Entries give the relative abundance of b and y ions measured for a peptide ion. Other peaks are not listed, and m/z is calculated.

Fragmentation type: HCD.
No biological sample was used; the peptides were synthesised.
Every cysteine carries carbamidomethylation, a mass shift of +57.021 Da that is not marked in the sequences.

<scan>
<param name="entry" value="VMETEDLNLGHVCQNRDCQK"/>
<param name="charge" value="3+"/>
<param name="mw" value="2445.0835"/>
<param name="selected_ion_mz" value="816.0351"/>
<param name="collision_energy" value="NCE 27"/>
<mz>147.113 231.116 360.159 435.202 461.206 554.735 590.249 604.269 672.798 701.309 705.276 757.851 814.873 871.415 928.928 993.449 1043.973 1045.487 1108.495 1174.015 1401.611</mz>
<abundance>1.6 28.1 9.6 3.5 2.9 2.0 2.3 2.8 2.4 13.6 2.1 7.7 21.6 17.4 26.8 22.5 60.1 1.8 100.0 17.2 1.8</abundance>
<ann>"y1" "b2" "b3" "y3" "b4" "y8++" "b5" "y9++" "y10++" "y11++" "b6" "y12++" "y13++" "y14++" "y15++" "y16++" "y17++" "b9" "y18++" "y19++" "y11"</ann>
</scan>

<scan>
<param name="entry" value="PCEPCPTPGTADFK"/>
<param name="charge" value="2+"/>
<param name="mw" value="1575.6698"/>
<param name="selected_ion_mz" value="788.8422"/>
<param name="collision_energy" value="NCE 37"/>
<mz>147.113 258.091 294.181 368.187 387.133 409.208 480.245 484.186 547.253 581.293 595.779 638.314 644.217 735.367 836.415 842.317 933.468 1093.498 1190.551 1319.594</mz>
<abundance>8.8 100.0 19.8 0.6 42.7 6.5 5.4 3.6 3.1 4.6 2.3 4.0 5.8 84.9 5.4 3.5 40.5 7.1 25.0 1.0</abundance>
<ann>"y1" "b2" "y2" "y7++" "b3" "y3" "y4" "b4" "y10++" "y5" "y11++" "y6" "b5" "y7" "y8" "b7" "y9" "y10" "y11" "y12"</ann>
</scan>

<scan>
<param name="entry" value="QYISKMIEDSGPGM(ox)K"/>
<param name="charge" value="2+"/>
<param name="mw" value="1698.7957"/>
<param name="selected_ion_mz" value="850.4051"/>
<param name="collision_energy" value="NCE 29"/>
<mz>147.113 292.129 405.213 448.222 505.244 592.276 648.302 707.303 836.345 949.430 1080.470 1208.565 1295.597</mz>
<abundance>9.4 100.0 68.5 13.4 14.8 67.9 14.1 16.2 13.8 42.4 64.1 19.2 60.3</abundance>
<ann>"y1" "b2" "b3" "y4" "y5" "y6" "y12++" "y7" "y8" "y9" "y10" "y11" "y12"</ann>
</scan>

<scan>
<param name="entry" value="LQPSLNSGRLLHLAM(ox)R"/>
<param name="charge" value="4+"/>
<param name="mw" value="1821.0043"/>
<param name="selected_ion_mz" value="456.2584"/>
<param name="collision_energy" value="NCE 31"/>
<mz>175.119 242.150 253.641 322.171 378.713 393.191 428.572 466.266 495.277 500.960 527.628 541.816 570.314 585.332 642.354 643.334 658.875 698.896 715.417 742.412 756.419 797.415</mz>
<abundance>16.5 48.4 2.1 4.8 2.4 10.9 4.2 4.8 12.4 6.5 87.1 8.7 2.4 44.8 45.8 15.5 2.8 54.5 5.6 100.0 1.9 6.5</abundance>
<ann>"y1" "b2" "y4++" "y5++" "y6++" "y3" "y11+++" "y12+++" "y13+++" "b14+++" "y14+++" "y9++" "y15+++" "y10++" "y11++" "y5" "b12++" "y12++" "b13++" "y13++" "y6" "b8"</ann>
</scan>

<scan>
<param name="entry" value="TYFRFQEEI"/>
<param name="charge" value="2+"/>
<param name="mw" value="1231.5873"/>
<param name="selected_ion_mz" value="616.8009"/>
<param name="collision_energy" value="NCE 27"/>
<mz>132.102 261.145 265.118 486.732 568.288 715.356 821.415 843.415 972.457 1101.500</mz>
<abundance>37.0 8.9 49.5 18.2 13.8 11.6 15.7 63.3 100.0 80.8</abundance>
<ann>"y1" "y2" "b2" "b7++" "b4" "b5" "y6" "b6" "b7" "b8"</ann>
</scan>

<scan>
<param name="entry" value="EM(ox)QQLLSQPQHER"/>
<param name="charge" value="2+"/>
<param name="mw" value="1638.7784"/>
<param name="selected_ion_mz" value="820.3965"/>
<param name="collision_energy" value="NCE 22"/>
<mz>304.162 646.286 666.332 682.357 759.371 794.390 881.422 974.461 994.506 1107.591</mz>
<abundance>15.0 14.4 100.0 18.9 17.2 18.0 63.6 25.1 43.6 23.8</abundance>
<ann>"y2" "b5" "y5" "y11++" "b6" "y6" "y7" "b8" "y8" "y9"</ann>
</scan>

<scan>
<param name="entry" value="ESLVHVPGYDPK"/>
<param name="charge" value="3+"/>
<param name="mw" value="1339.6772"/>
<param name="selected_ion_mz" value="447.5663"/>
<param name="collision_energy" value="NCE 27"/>
<mz>147.113 217.082 244.166 338.669 359.193 456.732 506.267 522.256 562.809 566.293 579.277 606.325 665.362 676.330 775.398 912.457</mz>
<abundance>15.1 0.6 100.0 4.8 2.3 7.4 6.9 3.1 1.9 5.2 11.8 2.7 1.9 41.0 5.8 0.7</abundance>
<ann>"y1" "b2" "y2" "y6++" "y3" "y8++" "y9++" "y4" "y10++" "b5" "y5" "y11++" "b6" "y6" "y7" "y8"</ann>
</scan>

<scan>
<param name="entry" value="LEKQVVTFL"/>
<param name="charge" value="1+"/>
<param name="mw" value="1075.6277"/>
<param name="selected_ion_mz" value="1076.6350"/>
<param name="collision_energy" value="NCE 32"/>
<mz>243.134 279.170 371.229 499.287 598.356 697.424 798.472 834.508 945.540</mz>
<abundance>11.0 8.4 22.7 100.0 75.5 62.7 20.7 11.6 17.8</abundance>
<ann>"b2" "y2" "b3" "b4" "b5" "b6" "b7" "y7" "b8"</ann>
</scan>

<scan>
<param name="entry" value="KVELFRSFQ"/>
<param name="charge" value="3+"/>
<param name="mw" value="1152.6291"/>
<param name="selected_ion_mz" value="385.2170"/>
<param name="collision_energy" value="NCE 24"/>
<mz>147.076 228.171 357.213 387.237 430.753 470.297 504.287 537.278 684.346 797.430 860.499</mz>
<abundance>24.6 4.7 26.0 18.3 39.3 25.1 100.0 9.8 4.8 4.6 2.3</abundance>
<ann>"y1" "b2" "b3" "b6++" "b7++" "b4" "b8++" "y4" "y5" "y6" "b7"</ann>
</scan>

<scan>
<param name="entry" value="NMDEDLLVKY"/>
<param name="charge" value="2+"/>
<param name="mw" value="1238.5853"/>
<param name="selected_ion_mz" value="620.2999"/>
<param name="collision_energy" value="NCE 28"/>
<mz>182.081 246.091 310.176 361.118 409.245 490.160 497.758 522.329 529.763 563.278 605.187 635.413 718.271 750.440 831.355 879.482 930.424 994.509 1058.519 1125.550</mz>
<abundance>14.0 37.9 89.4 11.4 26.0 4.2 0.3 16.6 0.8 5.7 6.3 10.7 8.8 13.3 9.1 23.0 6.2 100.0 0.4 6.3</abundance>
<ann>"y1" "b2" "y2" "b3" "y3" "b4" "y8++" "y4" "b9++" "y9++" "b5" "y5" "b6" "y6" "b7" "y7" "b8" "y8" "b9" "y9"</ann>
</scan>

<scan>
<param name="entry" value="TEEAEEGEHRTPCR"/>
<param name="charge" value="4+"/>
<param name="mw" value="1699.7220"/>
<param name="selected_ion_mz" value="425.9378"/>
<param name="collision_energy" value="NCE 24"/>
<mz>231.098 338.163 413.709 447.870 490.885 506.741 533.899 571.262 635.783 671.302</mz>
<abundance>48.5 26.0 38.8 72.5 60.6 100.0 22.9 92.1 66.3 56.9</abundance>
<ann>"b2" "y8+++" "y6++" "y11+++" "y12+++" "y8++" "y13+++" "y9++" "y10++" "y11++"</ann>
</scan>

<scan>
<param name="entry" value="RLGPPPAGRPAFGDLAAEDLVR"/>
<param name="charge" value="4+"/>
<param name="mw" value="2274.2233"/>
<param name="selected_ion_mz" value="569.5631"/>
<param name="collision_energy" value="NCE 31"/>
<mz>175.119 212.637 261.163 274.187 309.690 316.174 327.214 345.208 351.693 387.211 387.271 424.267 443.753 451.770 463.918 501.612 502.298 521.319 535.815 609.349 617.995 630.327 631.341 637.859 669.353 695.373 702.378 751.915 773.415 787.434 793.918 822.952 829.436 877.963 886.499 887.473 926.489 944.987</mz>
<abundance>7.1 3.4 4.1 3.9 1.1 0.5 9.6 0.4 2.4 1.9 7.0 3.0 0.5 0.8 1.5 0.3 17.4 0.7 1.3 1.5 0.4 0.4 22.6 2.0 0.7 100.0 36.9 36.6 16.7 19.0 0.7 5.5 1.3 5.7 0.9 0.5 0.8 2.0</abundance>
<ann>"y1" "b4++" "b5++" "y2" "b6++" "y5++" "b3" "b7++" "y6++" "y7++" "y3" "b4" "y8++" "b9++" "b14+++" "b15+++" "y4" "b5" "b11++" "b12++" "y18+++" "b19+++" "y5" "b13++" "y20+++" "b14++" "y6" "b15++" "y7" "b16++" "y15++" "b17++" "y16++" "y17++" "y8" "b18++" "y18++" "b19++"</ann>
</scan>